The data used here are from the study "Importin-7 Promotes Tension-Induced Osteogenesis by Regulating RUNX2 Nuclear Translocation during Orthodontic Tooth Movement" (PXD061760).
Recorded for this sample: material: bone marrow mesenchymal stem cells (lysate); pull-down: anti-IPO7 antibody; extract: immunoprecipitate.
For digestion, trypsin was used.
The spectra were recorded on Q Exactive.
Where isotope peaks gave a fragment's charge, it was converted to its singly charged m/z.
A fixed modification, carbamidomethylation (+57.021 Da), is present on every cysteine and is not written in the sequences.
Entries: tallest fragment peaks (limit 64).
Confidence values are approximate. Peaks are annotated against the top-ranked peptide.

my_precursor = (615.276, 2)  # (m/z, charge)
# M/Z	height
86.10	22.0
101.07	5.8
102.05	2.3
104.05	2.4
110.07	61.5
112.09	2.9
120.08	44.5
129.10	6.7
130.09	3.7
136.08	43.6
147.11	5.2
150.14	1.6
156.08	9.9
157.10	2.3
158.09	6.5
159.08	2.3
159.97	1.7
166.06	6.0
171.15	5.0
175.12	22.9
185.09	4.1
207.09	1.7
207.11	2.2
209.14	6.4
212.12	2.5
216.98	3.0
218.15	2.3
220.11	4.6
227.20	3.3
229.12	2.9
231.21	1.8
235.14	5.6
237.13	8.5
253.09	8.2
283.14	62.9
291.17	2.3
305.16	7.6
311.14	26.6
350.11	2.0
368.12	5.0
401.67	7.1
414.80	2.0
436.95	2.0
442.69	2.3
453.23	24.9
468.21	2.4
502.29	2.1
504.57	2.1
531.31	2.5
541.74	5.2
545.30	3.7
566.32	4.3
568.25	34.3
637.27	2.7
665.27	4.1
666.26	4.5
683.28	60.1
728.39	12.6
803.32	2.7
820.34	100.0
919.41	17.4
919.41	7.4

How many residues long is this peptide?
9 residues long.

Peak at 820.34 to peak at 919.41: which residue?
Delta = 99.07; match: valine (V) (residue mass 99.07).

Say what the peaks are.
175.12 is y1 +R, 453.23 is y3 +MF, 568.25 is y4 +D, 683.28 is y5 +N[+0.9840], 820.34 is y6 +H, 919.41 is y7 +V, 541.74 is y8++ +Y, 311.14 is b2 +FY, 158.09 is y1-NH3, 305.16 is y2-NH3, 665.27 is y5-H2O, 666.26 is y5-NH3, 803.32 is y6-NH3, 401.67 is y6-H2O++, 283.14 is a2, 209.14 is int(VH-CO), 237.13 is int(VH), 253.09 is int(HN[+0.9840]), 368.12 is int(HN[+0.9840]D), 104.05 is imm M, 110.07 is imm H, 112.09 is imm R-NH3, 120.08 is imm F, 136.08 is imm Y

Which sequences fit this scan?
* FYVHN[+0.9840]DMFR [99%]

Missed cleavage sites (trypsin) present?
Missed sites: 0.